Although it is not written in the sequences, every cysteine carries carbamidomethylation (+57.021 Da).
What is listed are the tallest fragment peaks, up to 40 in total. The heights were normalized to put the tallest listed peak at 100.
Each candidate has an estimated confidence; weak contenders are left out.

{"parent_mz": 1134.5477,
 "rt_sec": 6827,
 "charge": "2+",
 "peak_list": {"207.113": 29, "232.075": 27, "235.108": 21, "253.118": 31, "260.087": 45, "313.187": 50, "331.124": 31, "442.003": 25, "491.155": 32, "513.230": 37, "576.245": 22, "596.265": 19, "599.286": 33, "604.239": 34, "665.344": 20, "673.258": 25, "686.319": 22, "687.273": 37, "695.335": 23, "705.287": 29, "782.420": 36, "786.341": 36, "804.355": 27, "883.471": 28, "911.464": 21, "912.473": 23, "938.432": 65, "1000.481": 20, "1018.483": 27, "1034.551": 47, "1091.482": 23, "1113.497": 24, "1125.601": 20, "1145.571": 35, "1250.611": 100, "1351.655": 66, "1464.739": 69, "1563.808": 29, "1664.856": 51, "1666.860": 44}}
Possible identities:
1. SGDACITVLTPSKPLCVESFS: confident, 99%
Chemical formula: C97H158N24O34S2
Calculated mass: 2267.0814 Da
Mass error: -0.2 ppm
Intensity explained: 65%
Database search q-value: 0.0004
Protein: Elongation factor 1-alpha (LOC115578801, A0A671YY60)
Position in protein: 396-416
Neutral mass: 2267.081 Da
Order not shown by the fragments: S1-D3, P11-K13, P14-S19, F20-S21
Fragment ions:
m/z 253.118: y(2)
m/z 938.432: y(8)
m/z 1250.611: y(11)
m/z 1351.655: y(12)
m/z 1464.739: y(13)
m/z 1563.808: y(14)
m/z 1664.856: y(15)
m/z 260.087: b(3)
m/z 331.124: b(4)
m/z 491.155: b(5)
m/z 604.239: b(6)
m/z 705.287: b(7)
m/z 804.355: b(8)
m/z 1018.483: b(10)
m/z 235.108: y(2)-H2O
m/z 687.273: b(7)-H2O
m/z 786.341: b(8)-H2O
m/z 1000.481: b(10)-H2O
m/z 576.245: a(6)
m/z 232.075: AC internal
m/z 313.187: PSK internal
m/z 599.286: PLCVE internal
m/z 686.319: PLCVES internal

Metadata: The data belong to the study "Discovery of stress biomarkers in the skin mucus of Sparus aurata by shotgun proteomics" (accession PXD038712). Sample: Sparus aurata. Recorded for this sample: material: skin mucus; treatment: hypoxia. The protease here was trypsin. Data were collected on Q Exactive.